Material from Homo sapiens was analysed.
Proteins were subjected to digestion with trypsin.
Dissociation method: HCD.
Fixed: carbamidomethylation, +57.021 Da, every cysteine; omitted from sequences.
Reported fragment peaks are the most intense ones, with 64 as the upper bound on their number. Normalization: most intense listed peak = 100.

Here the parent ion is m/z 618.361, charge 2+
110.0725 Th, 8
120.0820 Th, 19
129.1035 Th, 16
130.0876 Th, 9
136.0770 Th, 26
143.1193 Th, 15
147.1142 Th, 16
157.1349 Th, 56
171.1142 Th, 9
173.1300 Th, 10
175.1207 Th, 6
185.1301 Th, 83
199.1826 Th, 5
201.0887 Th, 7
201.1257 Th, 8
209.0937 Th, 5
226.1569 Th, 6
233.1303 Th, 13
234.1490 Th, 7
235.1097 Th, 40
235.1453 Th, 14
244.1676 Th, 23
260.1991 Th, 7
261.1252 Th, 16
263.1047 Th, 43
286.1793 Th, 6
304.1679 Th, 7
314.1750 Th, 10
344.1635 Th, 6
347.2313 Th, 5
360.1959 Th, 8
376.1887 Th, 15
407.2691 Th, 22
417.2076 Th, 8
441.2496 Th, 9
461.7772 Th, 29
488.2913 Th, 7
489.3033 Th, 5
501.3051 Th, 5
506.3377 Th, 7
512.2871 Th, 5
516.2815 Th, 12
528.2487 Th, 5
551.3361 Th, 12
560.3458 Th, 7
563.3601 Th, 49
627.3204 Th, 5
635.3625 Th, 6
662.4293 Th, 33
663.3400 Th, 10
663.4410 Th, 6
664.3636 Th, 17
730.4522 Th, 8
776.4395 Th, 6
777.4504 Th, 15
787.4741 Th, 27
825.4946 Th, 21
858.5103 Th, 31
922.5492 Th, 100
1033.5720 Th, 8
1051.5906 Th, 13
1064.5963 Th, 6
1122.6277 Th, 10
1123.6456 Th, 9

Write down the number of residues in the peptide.
11 amino acid residues.

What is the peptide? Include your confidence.
LAQ(deam)PYVGVFLK
Certainty: almost certain, 99%

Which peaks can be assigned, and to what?
147.1142 y1, 260.1991 y2, 407.2691 y3, 506.3377 y4, 563.3601 y5, 662.4293 y6, 825.4946 y7, 922.5492 y8, 461.7772 y8 2+, 1051.5906 y9, 1122.6277 y10, 185.1301 b2, 314.1750 b3, 129.1035 y1-H2O, 130.0876 y1-NH3, 157.1349 a2, 286.1793 a3, 201.0887 internal AQ(deam), 233.1303 internal PY-CO, 261.1252 internal PY, 304.1679 internal GVF, 360.1959 internal PYV, 120.0820 Imm-F, 136.0770 Imm-Y

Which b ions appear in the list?
b2 and b3.